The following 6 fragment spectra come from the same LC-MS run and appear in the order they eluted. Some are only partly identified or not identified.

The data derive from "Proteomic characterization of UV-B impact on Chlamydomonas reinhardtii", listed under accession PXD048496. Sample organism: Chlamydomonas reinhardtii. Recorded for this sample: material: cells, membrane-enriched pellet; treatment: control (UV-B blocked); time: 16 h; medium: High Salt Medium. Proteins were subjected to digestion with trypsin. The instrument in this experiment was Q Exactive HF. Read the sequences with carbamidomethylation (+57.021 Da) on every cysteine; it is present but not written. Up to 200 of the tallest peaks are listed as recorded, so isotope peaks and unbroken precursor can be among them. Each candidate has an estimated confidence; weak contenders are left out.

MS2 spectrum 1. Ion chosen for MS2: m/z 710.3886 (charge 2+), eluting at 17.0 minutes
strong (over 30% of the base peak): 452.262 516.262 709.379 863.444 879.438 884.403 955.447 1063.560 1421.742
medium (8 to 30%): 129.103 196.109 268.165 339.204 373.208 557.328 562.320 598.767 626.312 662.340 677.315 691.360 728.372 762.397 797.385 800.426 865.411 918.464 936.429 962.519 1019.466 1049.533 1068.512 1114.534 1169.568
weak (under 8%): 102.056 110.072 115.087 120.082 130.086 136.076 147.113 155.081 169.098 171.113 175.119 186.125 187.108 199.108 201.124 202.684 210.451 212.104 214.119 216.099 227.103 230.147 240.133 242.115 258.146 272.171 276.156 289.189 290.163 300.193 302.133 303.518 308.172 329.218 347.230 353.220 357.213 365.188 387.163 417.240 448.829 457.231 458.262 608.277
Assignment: [Formyl]-TKVTVTAESQLSK (likely, 65%) / TK[Formyl]VTVTAESQLSK (long shot, 25%)
The peaks do not settle the modification site.
Source protein: Large ribosomal subunit protein eL22 (CHLRE_07g357850v5, A8JI94)
Observed mass: 1418.763 Da
Peak identities (best match):
ion	m/z
a1	102.056
y1-H2O	129.103
y1-NH3	130.086
y1	147.113
a2	230.147
b2-H2O	240.133
b2	258.146
VTV internal	300.193
TAE internal	302.133
a3	329.218
b3-H2O	339.204
y3	347.230
b3	357.213
TVTA internal	373.208
b4	458.262
b5	557.328
y5	562.320
y6	691.360
y7	762.397
y8	863.444
y9	962.519
y10	1063.560

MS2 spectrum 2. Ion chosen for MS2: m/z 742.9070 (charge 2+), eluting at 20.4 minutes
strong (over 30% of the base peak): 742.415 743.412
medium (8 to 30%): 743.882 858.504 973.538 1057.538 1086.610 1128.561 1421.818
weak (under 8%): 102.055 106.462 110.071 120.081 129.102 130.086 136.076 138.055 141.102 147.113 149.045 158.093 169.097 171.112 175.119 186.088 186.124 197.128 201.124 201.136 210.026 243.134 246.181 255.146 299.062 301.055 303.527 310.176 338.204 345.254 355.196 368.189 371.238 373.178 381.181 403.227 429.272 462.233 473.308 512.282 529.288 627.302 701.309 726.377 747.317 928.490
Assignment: [Formyl]-NAGKLDVNTAQVVK (very likely, 85%) / NAGK[Formyl]LDVNTAQVVK (long shot, 5%)
The peaks do not settle the modification site.
Intensity explained: 24%
Cleavages seen: 7 of 13
Observed mass: 1483.799 Da
Peak identities (best match):
ion	m/z
y1-H2O	129.102
y1-NH3	130.086
y1	147.113
a2	186.088
GK internal	186.124
y2	246.181
b9-H2O++	462.233
y4	473.308
b5	512.282
b7	726.377
y8	858.504
y9	973.538
y10	1086.610

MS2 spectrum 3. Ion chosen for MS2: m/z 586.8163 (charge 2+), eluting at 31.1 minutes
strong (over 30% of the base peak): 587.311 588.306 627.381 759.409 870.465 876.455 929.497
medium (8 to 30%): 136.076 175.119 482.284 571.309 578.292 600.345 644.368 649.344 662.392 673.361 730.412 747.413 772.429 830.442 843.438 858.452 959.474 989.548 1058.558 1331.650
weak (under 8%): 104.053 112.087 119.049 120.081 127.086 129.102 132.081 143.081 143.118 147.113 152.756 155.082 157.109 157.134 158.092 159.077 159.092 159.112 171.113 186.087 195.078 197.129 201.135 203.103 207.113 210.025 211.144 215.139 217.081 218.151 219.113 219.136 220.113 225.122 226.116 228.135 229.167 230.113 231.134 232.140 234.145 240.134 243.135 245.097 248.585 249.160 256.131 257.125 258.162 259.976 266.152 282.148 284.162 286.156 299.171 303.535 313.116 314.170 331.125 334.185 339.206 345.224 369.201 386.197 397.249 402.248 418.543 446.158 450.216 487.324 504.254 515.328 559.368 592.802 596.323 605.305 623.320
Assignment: LEAVDELVQR at M+1 (very likely, 90%)
Intensity explained: 25%
Cleavages seen: 8 of 9
Source protein: Uncharacterized protein (CHLRE_06g273450v5, A0A2K3DNJ9)
Observed mass: 1171.618 Da (M+1 peak)
Peak identities:
ion	m/z
imm(R-NH3)	112.087
y1-H2O	157.109
y1-NH3	158.092
y1	175.119
a2	215.139
b2-H2O	225.122
b2	243.135
y2-NH3	286.156
b3	314.170
y3	402.248
y4	515.328
y5	644.368
y6	759.409
y7	858.452
y8	929.497
y9	1058.558

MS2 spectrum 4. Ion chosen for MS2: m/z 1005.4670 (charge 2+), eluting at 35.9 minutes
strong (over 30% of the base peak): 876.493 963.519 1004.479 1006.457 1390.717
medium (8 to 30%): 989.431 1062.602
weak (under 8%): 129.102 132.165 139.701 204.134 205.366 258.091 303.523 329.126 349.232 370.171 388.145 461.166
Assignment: ATDDTDPCAVSPGTYVAIR at M+1 (toss-up, 60%)
Observed mass: 2008.919 Da (M+1 peak)
Peak identities:
ion	m/z
PC internal	258.091
PCA internal	329.126
y8	876.493
y9	963.519
y10	1062.602
y13	1390.717

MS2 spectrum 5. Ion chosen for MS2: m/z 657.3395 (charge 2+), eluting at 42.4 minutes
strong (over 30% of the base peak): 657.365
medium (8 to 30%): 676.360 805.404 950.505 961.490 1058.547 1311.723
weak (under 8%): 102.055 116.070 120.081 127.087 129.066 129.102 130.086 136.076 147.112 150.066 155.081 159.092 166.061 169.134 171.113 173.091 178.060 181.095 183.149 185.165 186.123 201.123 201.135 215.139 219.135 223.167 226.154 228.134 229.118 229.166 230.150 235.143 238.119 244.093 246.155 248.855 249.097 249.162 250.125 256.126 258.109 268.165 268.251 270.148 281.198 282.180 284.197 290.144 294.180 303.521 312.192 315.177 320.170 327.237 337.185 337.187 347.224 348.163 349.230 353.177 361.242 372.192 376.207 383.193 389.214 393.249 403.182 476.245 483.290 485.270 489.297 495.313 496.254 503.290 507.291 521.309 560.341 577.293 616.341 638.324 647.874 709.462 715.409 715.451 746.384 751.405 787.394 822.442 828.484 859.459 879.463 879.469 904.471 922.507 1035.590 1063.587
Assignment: [Formyl]-NLPGVEVTSVDR (very likely, 90%)
Intensity explained: 31%
Cleavages seen: 9 of 11
Source protein: Large ribosomal subunit protein uL4 C-terminal domain-containing protein (CHLRE_09g397697v5, A8J0I0)
Observed mass: 1312.664 Da
Peak identities:
ion	m/z
imm(E)	102.055
PG-CO internal	127.087
PG internal	155.081
VT internal	201.123
a2	228.134
VE internal	229.118
b2-H2O	238.119
b2	256.126
LPG internal	268.165
y2	290.144
b3	353.177
y3-NH3	372.192
PGVE internal	383.193
y3	389.214
TSVD internal	403.182
y4	476.245
y5	577.293
y6	676.360
y7-H2O	787.394
y7	805.404
y8	904.471
y9	961.490
y10	1058.547

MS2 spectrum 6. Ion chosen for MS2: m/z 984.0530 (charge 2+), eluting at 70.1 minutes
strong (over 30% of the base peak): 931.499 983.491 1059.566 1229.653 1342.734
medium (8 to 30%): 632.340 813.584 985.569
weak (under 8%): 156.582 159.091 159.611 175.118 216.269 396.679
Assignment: VPANQILGLQPGEVFVQR at M+2 (very likely, 90%)
Intensity explained: 55%
Cleavages seen: 5 of 17
Source protein: Carbonic anhydrase (CHLRE_09g405750v5, A7UCH9)
Observed mass: 1966.091 Da (M+2 peak)
Peak identities:
ion	m/z
y1	175.118
y8	931.499
y9	1059.566
y11	1229.653
y12	1342.734